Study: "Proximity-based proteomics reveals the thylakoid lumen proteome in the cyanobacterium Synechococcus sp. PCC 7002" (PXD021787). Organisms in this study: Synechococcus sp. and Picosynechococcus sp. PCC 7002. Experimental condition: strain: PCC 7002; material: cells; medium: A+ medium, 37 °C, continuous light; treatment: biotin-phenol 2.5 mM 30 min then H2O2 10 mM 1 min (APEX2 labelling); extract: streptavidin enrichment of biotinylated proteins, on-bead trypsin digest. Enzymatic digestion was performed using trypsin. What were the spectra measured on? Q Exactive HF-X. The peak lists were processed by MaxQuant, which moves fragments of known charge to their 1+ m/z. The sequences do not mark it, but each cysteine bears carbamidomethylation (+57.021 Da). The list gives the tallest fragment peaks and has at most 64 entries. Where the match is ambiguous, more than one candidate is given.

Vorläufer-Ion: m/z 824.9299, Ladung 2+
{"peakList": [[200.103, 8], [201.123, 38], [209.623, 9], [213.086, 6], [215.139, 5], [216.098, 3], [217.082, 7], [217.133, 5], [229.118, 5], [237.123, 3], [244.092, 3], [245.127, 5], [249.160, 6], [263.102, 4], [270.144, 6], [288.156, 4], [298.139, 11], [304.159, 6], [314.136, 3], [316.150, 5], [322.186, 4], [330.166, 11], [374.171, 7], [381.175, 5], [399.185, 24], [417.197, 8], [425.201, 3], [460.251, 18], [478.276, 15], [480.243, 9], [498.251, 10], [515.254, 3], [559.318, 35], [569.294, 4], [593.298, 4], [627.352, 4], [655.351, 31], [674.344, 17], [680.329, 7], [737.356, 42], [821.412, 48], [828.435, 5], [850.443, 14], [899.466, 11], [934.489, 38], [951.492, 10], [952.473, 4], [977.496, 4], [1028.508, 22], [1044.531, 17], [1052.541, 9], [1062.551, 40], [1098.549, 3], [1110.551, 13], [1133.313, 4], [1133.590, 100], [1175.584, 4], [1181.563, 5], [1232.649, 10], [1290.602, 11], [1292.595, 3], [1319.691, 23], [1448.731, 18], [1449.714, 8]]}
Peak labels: 304.159 -> y2, 460.251 -> y4, 559.318 -> y5, 674.344 -> y6, 821.412 -> y7, 934.489 -> y8, 1062.551 -> y9, 1133.590 -> y10, 1232.649 -> y11, 1319.691 -> y12, 1448.731 -> y13, 201.123 -> b2, 330.166 -> b3, 417.197 -> b4, 828.435 -> b8, 399.185 -> b4-H2O, 498.251 -> b5-H2O, 569.294 -> b6-H2O, 200.103 -> int AQ, 217.082 -> int ES, 229.118 -> int VE, 263.102 -> int FD, 298.139 -> int VES-H2O, 316.150 -> int VES
Peptide: TVESVAQLFDVGVER - confident, 99%
Modifications: none | Elemental formula: C72H117N19O25 | Monoisotopic mass: 1647.8468 Da | Share of listed intensity explained: 60% | Cleavages seen: 11 of 14 | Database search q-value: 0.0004 | Source protein: 1-(5-phosphoribosyl)-5-[(5-phosphoribosylamino)methylideneamino] imidazole-4-carboxamide isomerase (hisA, B1XQI2) | Observed mass: 1647.845 Da | Order taken from the database: T1-V2, G12-V13, E14-R15